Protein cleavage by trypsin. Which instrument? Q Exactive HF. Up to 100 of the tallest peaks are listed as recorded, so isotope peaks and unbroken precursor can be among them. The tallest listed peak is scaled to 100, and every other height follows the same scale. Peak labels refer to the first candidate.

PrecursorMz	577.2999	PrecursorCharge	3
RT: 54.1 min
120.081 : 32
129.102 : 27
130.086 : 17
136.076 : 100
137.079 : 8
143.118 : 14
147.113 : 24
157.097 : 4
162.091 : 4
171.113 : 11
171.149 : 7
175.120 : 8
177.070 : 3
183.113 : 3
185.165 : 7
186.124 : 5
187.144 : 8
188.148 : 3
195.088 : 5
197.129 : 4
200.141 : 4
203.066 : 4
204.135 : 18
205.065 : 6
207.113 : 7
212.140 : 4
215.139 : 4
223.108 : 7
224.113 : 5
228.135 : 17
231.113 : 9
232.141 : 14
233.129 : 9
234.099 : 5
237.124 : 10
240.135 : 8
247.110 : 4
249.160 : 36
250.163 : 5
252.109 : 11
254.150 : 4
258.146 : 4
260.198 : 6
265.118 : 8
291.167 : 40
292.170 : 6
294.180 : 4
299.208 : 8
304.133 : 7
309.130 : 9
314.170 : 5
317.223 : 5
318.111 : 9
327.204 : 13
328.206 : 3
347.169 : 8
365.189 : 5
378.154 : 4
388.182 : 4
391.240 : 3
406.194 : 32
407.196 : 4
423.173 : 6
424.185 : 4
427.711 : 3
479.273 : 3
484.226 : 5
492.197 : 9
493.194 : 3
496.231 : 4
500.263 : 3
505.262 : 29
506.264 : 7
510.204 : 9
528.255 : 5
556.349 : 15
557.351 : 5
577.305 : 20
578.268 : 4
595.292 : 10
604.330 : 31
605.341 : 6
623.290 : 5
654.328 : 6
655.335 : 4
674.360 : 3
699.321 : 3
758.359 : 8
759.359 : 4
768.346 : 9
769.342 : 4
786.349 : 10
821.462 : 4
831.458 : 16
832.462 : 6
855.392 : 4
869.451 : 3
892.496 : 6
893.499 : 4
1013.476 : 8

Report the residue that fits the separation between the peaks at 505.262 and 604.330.
The spacing comes out at 99.068. That corresponds to valine (V), residue mass 99.068.

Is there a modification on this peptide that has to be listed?
No, there is none to report.

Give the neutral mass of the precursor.
The neutral mass is 1728.878 Da, from (m/z − 1.00728) × 3.

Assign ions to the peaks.
129.102 [y1-H2O] | 130.086 [y1-NH3] | 136.076 [imm. Y] | 137.079 [imm. Y iso1] | 143.118 [int IG-CO] | 147.113 [y1] | 171.113 [int IG] | 186.124 [y2-H2O] | 195.088 [y4-NH3^2] | 203.066 [int DS] | 204.135 [y2] | 228.135 [int IGG] | 240.135 [int SIG-H2O] | 249.160 [a2] | 250.163 [a2 iso1] | 252.109 [int GGH] | 258.146 [int SIG] | 291.167 [y3] | 292.170 [y3 iso1] | 309.130 [int HGN] | 314.170 [int VVD] | 327.204 [int GGIV] | 328.206 [int GGIV iso1] | 388.182 [y4-H2O] | 406.194 [y4] | 407.196 [y4 iso1] | 500.263 [a5] | 505.262 [y5] | 506.264 [y5 iso1] | 528.255 [b5] | 577.305 [prec^3] | 604.330 [y6] | 699.321 [b7] | 758.359 [a8] | 759.359 [a8 iso1] | 768.346 [b8-H2O] | 786.349 [b8] | 831.458 [y9] | 832.462 [y9 iso1] | 1013.476 [b11]

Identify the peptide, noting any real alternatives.
  YIGGHGNSIGGIVVDSGK, probability 99%

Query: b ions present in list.
b5, b7, b8 and b11.

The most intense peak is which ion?
m/z 136.076 is labelled imm. Y, which refers to the immonium ion of tyrosine.